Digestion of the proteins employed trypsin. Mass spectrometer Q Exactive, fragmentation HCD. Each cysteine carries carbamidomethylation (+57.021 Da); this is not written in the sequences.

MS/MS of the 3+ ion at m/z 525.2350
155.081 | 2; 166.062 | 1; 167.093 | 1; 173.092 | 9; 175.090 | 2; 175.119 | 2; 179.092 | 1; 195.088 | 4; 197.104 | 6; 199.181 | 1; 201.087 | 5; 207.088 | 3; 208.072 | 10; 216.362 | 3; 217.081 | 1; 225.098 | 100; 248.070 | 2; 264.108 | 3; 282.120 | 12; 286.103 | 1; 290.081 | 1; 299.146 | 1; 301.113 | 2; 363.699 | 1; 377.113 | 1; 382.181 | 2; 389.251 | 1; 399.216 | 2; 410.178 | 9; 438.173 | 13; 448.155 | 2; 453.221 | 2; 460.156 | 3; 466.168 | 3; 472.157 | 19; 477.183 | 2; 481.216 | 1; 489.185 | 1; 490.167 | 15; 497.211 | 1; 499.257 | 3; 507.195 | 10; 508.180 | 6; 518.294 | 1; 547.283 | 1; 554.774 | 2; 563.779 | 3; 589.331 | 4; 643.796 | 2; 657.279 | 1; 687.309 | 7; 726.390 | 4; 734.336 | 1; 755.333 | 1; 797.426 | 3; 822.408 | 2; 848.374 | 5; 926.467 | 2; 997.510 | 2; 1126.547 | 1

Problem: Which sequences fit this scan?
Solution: AESCEAEAHAETLR, secure

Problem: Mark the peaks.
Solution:
mz,ion
173.092,a2
175.119,y1
201.087,b2
363.699,y6^2+
389.251,y3
399.216,y7^2+
499.257,y9^2+
518.294,y4
554.774,y10-H2O^2+
563.779,y10^2+
589.331,y5
643.796,y11^2+
687.309,y12^2+
726.390,y6
797.426,y7
926.467,y8
997.510,y9
1126.547,y10

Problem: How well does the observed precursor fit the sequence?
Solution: The calculated m/z is 525.2352, so the error is -0.4 ppm.

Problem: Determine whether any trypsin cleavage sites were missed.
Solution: Missed sites: 0.

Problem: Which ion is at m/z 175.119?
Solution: m/z 175.119: y1, the last residue (R), charge 1+.

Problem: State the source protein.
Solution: Golgin B1 (GOLGB1, A0AAA9SMB5), residues 1368 to 1381.